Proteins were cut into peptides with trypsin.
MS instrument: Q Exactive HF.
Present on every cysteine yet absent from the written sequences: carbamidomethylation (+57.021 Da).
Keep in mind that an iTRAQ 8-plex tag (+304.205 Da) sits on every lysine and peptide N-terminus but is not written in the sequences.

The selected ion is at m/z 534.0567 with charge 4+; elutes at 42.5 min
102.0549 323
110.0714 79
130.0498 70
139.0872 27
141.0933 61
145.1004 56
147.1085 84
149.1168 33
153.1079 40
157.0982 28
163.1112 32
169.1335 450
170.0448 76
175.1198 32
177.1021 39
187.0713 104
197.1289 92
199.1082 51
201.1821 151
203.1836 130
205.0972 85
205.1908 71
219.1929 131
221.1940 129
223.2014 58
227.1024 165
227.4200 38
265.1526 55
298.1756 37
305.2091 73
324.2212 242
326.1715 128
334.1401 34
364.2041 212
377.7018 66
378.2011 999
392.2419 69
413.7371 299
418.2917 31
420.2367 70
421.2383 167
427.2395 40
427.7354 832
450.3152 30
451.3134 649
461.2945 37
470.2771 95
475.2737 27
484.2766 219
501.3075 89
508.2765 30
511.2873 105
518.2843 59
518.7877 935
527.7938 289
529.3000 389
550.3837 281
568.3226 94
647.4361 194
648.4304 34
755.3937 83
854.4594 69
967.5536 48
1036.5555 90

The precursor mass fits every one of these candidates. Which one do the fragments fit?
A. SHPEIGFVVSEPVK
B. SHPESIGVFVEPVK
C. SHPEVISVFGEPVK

C, which is SHPEVISVFGEPVK. Matched b and y ion counts: 9 for A, 9 for B and 14 for C.

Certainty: 99%
Explained peaks:
- 102.0549: Imm-E
- 110.0714: Imm-H
- 169.1335: int(PV-CO)
- 177.1021: int(FG-CO)
- 187.0713: int(GE)
- 197.1289: int(PV)
- 199.1082: int(PE-CO)
- 205.0972: int(FG)
- 227.1024: int(PE)
- 265.1526: b2^2
- 305.2091: cleaved tag
- 324.2212: y3^2
- 326.1715: int(PEV)
- 334.1401: int(FGE)
- 378.2011: b4^2
- 392.2419: b1
- 427.7354: b5^2
- 451.3134: y1
- 475.2737: b6-H2O^2
- 484.2766: b6^2
- 501.3075: a2
- 511.2873: b2-H2O
- 518.7877: b7-H2O^2
- 527.7938: b7^2
- 529.3000: b2
- 550.3837: y2
- 568.3226: b8-H2O^2
- 647.4361: y3
- 755.3937: b4
- 854.4594: b5
- 967.5536: b6